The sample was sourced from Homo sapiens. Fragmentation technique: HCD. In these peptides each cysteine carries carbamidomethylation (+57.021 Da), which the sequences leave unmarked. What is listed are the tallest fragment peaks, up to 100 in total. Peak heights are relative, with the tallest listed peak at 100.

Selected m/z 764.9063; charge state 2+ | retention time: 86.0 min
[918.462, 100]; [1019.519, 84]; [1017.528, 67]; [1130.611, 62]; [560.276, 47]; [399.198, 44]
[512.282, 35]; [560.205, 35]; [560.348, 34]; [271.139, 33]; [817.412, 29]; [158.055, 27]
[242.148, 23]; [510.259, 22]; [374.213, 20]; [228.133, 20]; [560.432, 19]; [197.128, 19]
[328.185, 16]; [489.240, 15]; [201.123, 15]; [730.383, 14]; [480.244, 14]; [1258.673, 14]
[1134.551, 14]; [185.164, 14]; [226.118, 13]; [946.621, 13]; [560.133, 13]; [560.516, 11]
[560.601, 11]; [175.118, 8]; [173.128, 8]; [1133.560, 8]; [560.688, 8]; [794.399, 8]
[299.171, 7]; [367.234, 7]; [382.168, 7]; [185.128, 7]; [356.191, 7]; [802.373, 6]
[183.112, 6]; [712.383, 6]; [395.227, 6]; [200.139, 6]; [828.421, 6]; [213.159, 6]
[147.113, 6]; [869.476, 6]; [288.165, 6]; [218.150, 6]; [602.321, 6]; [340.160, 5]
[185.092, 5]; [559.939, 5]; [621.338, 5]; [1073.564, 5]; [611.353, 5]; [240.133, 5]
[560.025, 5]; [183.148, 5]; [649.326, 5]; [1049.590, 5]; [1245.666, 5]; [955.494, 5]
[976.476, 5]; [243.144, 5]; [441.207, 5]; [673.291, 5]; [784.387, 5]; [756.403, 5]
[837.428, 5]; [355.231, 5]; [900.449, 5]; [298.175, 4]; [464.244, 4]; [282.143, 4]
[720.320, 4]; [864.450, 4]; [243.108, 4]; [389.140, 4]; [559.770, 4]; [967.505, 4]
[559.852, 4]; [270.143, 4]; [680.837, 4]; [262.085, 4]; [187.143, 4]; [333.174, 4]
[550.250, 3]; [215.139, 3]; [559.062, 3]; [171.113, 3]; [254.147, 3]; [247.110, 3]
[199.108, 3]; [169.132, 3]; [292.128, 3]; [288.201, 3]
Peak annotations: y1 (175.118), y3 (374.213), y4 (489.240), y5 (602.321), y6 (730.383), y7 (817.412), y8 (918.462), y9 (1017.528), y10 (1130.611), y11 (1258.673), b1 (158.055), b2 (271.139), b3 (399.198), b4 (512.282), b5 (611.353), y8-H2O (900.449), b3-NH3 (382.168), a2 (243.144), int VT-CO (173.128), int VT-H2O (183.112), int LV-CO (185.164), int VT (201.123), int LV (213.159), int IQ (242.148), int IQL (355.231)
First choice: (+43.01)-NIQLVTSQIDAQR
How sure: near certain
Other candidates: nothing close
PTMs: carbamylation on the N-terminus; Chemical formula: C63H109N21O23; Monoisotopic mass: 1527.8005 Da; Precursor error: -1.6 ppm; Explained intensity: 46%; Protein: THO complex subunit 4 (ALYREF, Q86V81); Residues: 177-189; Measured neutral mass: 1527.798 Da